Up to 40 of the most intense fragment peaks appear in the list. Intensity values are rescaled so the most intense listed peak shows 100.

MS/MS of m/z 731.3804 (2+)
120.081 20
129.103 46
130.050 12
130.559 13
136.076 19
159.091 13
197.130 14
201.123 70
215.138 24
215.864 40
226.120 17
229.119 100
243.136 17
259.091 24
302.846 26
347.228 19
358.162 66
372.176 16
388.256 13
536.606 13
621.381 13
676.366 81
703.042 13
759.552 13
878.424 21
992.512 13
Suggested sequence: VEEIISDPTMSLK, 90%
Elemental formula: C63H108N14O23S | Theoretical neutral mass: 1460.7432 Da | Precursor error: +2.1 ppm | Matched intensity: 66% | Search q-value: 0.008 | Order not fixed by the main ion series: V1-E2, S6-D7, P8-M10, S11-K13
Interpreted peaks: y1-18 at 129.103, a2 at 201.123, EI-28 internal at 215.138, b2 at 229.119, EI internal at 243.136, EE internal at 259.091, y3 at 347.228, b3 at 358.162, EEI internal at 372.176, y6 at 676.366, y8 at 878.424

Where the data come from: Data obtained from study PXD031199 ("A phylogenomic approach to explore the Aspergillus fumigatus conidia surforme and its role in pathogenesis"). Trypsin shaving of 1e9 conidia for 5 min at 37 C, filtered, acidified, dried; nanoLC (C18, 90 min gradient) on Q Exactive HF, Top15 DDA, positive mode. Protease: trypsin. Spectra from Q Exactive HF.